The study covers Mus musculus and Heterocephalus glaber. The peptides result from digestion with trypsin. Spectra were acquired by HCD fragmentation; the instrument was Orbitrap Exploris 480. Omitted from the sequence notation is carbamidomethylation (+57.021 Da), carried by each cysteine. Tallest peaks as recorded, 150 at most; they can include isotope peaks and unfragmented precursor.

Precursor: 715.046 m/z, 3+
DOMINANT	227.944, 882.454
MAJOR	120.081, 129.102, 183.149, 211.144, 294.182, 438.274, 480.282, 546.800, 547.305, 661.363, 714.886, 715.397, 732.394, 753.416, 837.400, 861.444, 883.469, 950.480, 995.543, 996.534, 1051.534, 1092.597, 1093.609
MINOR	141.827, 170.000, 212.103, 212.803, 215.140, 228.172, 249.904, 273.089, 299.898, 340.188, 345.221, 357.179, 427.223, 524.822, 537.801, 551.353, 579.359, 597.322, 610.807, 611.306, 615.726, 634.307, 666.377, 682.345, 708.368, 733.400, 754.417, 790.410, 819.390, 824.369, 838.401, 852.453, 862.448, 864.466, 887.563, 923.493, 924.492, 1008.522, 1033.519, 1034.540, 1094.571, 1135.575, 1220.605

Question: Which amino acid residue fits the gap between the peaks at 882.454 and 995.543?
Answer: Measured gap 113.089 versus residue mass 113.084: a match to leucine or isoleucine (L/I).

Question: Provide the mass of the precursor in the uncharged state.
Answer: The neutral mass is 2142.116 Da, from (m/z − 1.00728) × 3.

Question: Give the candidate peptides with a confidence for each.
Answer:
#1 VKTYTDELTPLESSVSVFK: firm, 99%

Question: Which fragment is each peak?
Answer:
294.182,y2
480.282,y4
579.359,y5
666.377,y6
753.416,y7
882.454,y8
995.543,y9
1092.597,y10
546.800,y10^2
597.322,y11^2
228.172,b2
708.368,b6
837.400,b7
950.480,b8
1051.534,b9
129.102,y1-H2O
537.801,y10-H2O^2
211.144,b2-NH3
819.390,b7-H2O
1033.519,b9-H2O
215.140,internal LT
340.188,internal PLE
427.223,internal PLES
120.081,imm. F
547.305,y10^2 isotope
754.417,y7 isotope
838.401,b7 isotope
1093.609,y10 isotope
Probably mixed in: PGGLLLGDEAPNFEANTTIGR, charge 3, m/z 714.70; its peaks: b3 212.103, b5 438.274, b6 551.353, y6 661.363, b9 852.453, y8 861.444